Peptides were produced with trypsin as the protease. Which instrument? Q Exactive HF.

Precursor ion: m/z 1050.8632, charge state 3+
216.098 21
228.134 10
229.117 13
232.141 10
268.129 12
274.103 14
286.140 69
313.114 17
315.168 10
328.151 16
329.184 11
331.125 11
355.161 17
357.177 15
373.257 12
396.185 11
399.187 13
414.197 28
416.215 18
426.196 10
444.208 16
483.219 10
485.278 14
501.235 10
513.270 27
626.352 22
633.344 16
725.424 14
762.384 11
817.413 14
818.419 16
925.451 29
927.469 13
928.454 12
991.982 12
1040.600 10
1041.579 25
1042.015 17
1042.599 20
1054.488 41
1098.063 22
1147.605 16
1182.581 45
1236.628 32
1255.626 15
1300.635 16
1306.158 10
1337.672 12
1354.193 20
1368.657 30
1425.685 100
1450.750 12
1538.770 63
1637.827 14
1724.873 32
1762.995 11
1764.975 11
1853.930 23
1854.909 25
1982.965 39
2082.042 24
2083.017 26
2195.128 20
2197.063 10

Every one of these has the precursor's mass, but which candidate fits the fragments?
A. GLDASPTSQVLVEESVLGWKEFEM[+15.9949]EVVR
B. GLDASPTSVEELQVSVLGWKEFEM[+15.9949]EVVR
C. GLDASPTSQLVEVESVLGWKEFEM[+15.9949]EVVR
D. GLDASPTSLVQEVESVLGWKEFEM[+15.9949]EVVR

Choose A, GLDASPTSQVLVEESVLGWKEFEM[+15.9949]EVVR. A count of matched b and y ions gives 21 for A, 13 for B, 17 for C and 16 for D.

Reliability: almost certain
Ions assigned: 373.257 y_3; 925.451 y_7; 1054.488 y_8; 1182.581 y_9; 1368.657 y_10; 1425.685 y_11; 1538.770 y_12; 1637.827 y_13; 1724.873 y_14; 1853.930 y_15; 927.469 y_15^2+; 1982.965 y_16; 991.982 y_16^2+; 2082.042 y_17; 2195.128 y_18; 1098.063 y_18^2+; 1147.605 y_19^2+; 1354.193 y_23^2+; 286.140 b_3; 357.177 b_4; 444.208 b_5; 485.278 y_4-NH3; 268.129 b_3-H2O; 426.196 b_5-H2O; 329.184 a_4; 416.215 a_5; 216.098 int SQ; 228.134 int QV; 229.117 int LD; 274.103 int DAS; 315.168 int SQV; 414.197 int PTSQ; 513.270 int PTSQV; 626.352 int PTSQVL